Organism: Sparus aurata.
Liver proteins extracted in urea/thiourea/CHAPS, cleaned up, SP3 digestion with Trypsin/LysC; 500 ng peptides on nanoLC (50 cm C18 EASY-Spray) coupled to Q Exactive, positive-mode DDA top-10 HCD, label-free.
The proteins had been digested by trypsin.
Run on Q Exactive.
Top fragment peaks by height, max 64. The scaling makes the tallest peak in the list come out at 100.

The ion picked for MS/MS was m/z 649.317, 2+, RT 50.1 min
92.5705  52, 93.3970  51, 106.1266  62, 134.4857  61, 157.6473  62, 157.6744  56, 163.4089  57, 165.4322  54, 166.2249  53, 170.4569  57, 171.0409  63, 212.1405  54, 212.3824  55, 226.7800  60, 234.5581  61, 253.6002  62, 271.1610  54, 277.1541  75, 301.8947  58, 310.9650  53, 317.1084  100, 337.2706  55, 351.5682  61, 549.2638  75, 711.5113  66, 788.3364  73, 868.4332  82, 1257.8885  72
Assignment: SNDISTPTFSTK, probability 0.60
Matched peaks:
92.5705  52 = ?, 93.3970  51 = ?, 106.1266  62 = ?, 134.4857  61 = ?, 157.6473  62 = ?, 157.6744  56 = ?, 163.4089  57 = ?, 165.4322  54 = ?, 166.2249  53 = ?, 170.4569  57 = ?, 171.0409  63 = ?, 212.1405  54 = ?, 212.3824  55 = ?, 226.7800  60 = ?, 234.5581  61 = ?, 253.6002  62 = ?, 271.1610  54 = ?, 277.1541  75 = ?, 301.8947  58 = ?, 310.9650  53 = ?, 317.1084  100 = b3, 337.2706  55 = ?, 351.5682  61 = ?, 549.2638  75 = ?, 711.5113  66 = ?, 788.3364  73 = ?, 868.4332  82 = y8, 1257.8885  72 = ?